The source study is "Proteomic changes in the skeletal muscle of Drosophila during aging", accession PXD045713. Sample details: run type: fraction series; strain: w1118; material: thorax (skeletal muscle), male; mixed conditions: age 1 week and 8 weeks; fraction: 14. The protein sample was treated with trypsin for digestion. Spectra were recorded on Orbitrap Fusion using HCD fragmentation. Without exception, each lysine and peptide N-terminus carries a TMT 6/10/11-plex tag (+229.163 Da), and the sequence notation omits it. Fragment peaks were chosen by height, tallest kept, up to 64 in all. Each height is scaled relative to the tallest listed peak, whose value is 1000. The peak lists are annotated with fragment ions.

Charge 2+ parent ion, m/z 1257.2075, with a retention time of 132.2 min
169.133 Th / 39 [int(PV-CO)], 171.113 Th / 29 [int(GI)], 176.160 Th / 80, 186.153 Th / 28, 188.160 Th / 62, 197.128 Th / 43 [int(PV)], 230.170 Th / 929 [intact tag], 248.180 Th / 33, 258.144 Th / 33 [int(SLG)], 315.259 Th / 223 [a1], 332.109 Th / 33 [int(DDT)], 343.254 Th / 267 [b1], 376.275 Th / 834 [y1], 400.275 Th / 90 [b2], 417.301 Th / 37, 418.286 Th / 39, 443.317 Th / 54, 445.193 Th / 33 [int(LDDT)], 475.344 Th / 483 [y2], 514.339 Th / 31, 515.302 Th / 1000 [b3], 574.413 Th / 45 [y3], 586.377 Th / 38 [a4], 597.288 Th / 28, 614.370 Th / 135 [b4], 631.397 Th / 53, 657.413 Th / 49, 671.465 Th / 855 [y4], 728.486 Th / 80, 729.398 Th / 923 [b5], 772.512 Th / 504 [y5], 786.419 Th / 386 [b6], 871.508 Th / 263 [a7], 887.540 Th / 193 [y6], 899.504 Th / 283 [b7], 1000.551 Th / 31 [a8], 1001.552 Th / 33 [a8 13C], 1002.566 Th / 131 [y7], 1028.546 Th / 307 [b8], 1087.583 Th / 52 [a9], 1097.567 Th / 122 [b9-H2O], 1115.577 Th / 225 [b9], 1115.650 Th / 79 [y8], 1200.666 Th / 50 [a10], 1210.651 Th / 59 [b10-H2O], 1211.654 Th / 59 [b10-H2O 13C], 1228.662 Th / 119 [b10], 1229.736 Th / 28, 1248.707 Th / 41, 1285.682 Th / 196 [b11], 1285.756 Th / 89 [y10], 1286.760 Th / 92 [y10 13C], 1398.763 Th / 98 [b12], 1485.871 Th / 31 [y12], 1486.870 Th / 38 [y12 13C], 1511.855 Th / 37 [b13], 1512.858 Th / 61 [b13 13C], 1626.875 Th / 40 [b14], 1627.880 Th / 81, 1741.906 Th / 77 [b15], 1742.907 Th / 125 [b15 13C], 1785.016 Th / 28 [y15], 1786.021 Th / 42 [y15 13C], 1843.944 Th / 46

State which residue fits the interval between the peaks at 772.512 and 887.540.
The observed gap, 115.028, agrees with the residue mass of aspartate (D), 115.027.

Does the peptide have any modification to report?
No modification to report.

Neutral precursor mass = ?
Take the m/z, subtract 1.00728, multiply what remains by 2, and you get 2512.400 Da.

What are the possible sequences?
IGDVDGIESLGLLDDTPVVK (prob. 0.99)

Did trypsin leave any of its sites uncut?
The peptide contains none.